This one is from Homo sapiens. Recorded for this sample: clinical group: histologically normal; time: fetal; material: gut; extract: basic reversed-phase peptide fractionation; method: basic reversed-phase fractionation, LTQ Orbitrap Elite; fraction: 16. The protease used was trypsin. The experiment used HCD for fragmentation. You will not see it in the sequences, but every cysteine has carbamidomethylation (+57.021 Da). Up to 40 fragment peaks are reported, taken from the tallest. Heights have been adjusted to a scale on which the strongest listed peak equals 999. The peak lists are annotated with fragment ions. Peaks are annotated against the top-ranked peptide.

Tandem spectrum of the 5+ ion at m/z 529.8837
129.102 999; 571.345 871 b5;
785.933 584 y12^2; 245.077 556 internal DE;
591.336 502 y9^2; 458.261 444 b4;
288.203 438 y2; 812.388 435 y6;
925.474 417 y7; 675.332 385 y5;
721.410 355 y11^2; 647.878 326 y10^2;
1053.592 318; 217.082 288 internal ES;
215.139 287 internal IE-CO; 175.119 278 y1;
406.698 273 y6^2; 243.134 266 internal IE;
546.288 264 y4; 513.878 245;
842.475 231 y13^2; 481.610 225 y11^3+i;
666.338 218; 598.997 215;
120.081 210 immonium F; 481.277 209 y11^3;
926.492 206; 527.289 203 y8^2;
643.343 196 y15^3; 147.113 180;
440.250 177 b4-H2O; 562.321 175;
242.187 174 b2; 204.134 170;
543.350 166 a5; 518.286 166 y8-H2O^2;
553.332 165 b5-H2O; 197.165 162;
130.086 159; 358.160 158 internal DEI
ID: KIESLM(+15.99)DEIEFLKKLHEEELR (confident, 99%)
Mods: oxidation on M6; Molecular formula: C117H193N29O38S; Intensity explained: 75%; Backbone bonds with an ion: 16 of 20; Protein's organism: Homo sapiens